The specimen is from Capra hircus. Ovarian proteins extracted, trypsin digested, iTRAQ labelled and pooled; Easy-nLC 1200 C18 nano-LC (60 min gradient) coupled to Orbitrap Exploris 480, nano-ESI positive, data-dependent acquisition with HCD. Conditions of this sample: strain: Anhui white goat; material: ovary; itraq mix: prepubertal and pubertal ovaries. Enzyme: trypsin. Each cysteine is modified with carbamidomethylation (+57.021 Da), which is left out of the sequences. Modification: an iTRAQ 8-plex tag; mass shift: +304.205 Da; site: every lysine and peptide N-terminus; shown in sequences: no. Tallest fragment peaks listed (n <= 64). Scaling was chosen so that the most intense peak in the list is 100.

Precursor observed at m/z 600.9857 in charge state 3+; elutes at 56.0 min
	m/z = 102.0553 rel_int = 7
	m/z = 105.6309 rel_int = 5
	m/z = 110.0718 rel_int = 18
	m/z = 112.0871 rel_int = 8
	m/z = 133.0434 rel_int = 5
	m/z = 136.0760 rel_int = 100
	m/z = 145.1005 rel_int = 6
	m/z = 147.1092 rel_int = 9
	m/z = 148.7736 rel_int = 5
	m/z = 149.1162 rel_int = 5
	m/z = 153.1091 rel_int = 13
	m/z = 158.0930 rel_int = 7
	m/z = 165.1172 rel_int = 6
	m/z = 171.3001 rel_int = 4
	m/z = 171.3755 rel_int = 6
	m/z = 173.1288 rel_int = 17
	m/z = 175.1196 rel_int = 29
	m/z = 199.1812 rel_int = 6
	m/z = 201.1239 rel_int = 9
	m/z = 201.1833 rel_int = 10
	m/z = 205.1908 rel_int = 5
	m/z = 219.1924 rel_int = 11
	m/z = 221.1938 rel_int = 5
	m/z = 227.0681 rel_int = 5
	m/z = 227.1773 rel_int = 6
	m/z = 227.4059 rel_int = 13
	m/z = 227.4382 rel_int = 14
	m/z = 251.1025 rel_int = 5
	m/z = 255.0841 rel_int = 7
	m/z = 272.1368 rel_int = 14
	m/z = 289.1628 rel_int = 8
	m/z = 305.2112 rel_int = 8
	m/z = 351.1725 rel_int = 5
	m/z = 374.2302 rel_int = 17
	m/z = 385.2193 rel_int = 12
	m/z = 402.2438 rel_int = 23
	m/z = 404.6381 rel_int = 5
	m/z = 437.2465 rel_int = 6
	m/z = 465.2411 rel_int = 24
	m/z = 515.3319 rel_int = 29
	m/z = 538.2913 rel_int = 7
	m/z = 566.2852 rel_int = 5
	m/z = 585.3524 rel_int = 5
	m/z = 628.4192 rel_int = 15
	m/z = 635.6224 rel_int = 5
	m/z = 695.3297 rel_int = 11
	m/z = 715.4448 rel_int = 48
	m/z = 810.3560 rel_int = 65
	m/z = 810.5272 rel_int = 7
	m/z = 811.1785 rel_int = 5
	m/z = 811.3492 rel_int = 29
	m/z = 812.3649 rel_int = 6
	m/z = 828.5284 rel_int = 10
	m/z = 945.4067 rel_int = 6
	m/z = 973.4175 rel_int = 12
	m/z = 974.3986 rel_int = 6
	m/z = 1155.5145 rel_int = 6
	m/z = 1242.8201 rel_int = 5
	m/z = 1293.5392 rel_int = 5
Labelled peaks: 175.1196 -> y1 +R, 289.1628 -> y2 +N, 402.2438 -> y3 +L, 515.3319 -> y4 +I, 628.4192 -> y5 +L, 715.4448 -> y6 +S, 828.5284 -> y7 +L, 465.2411 -> b1 +C, 566.2852 -> b2 +T, 695.3297 -> b3 +E, 810.3560 -> b4 +D, 973.4175 -> b5 +Y, 158.0930 -> y1-NH3, 272.1368 -> y2-NH3, 385.2193 -> y3-NH3, 810.5272 -> y7-H2O, 1155.5145 -> b7-H2O, 437.2465 -> a1, 538.2913 -> a2, 173.1288 -> int(LS-CO), 201.1239 -> int(LS), 102.0553 -> immonium E, 112.0871 -> immonium R-NH3, 133.0434 -> immonium C(cam), 136.0760 -> immonium Y, 305.2112 -> tag ion
Best match: CTEDYLSLILNR
Assignment confidence: confident, 99%
PTMs: only the fixed ones | Formula: C71[13C]7H129N20[15N]O25S | Theoretical neutral mass: 1799.9394 Da | Mass error: -2.3 ppm | Intensity explained: 65% | Backbone bonds with an ion: 11 of 11 | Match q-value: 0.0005 | Observed mass: 1799.935 Da | Peptide ends: one end was not made by the enzyme | Order not shown by the fragments: none